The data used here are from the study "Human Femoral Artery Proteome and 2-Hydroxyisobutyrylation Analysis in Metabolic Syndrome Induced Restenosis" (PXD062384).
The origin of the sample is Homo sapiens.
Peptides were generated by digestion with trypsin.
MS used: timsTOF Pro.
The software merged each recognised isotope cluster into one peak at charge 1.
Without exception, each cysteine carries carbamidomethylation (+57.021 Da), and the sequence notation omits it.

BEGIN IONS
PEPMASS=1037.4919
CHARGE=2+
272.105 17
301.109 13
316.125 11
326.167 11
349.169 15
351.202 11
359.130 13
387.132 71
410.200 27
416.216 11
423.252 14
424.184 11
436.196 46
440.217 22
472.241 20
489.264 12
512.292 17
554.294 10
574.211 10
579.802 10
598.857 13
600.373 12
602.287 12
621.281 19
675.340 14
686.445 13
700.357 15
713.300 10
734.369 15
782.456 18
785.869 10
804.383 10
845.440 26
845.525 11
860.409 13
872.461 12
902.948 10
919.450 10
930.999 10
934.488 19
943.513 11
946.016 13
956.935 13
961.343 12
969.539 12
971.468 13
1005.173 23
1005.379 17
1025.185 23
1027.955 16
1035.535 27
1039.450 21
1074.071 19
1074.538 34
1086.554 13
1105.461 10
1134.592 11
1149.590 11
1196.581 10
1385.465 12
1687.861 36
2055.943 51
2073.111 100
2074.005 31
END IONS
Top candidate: [Delta:H(2)C(2)]-NMDPLNDNVTSLLNASSDK [90%]
Theoretical neutral mass: 2072.9684 Da
Intensity explained: 25%
Backbone bonds with an ion: 9 of 18
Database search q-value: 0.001
Labelled peaks:
m/z 349.169: y3 +SDK
m/z 436.196: y4 +S
m/z 621.281: y6 +NA
m/z 734.369: y7 +L
m/z 934.488: y9 +SL
m/z 1035.535: y10 +T
m/z 1134.592: y11 +V
m/z 1687.861: y16
m/z 272.105: b2 +[Delta:H(2)C(2)]-NM
m/z 387.132: b3 +D
m/z 1039.450: b9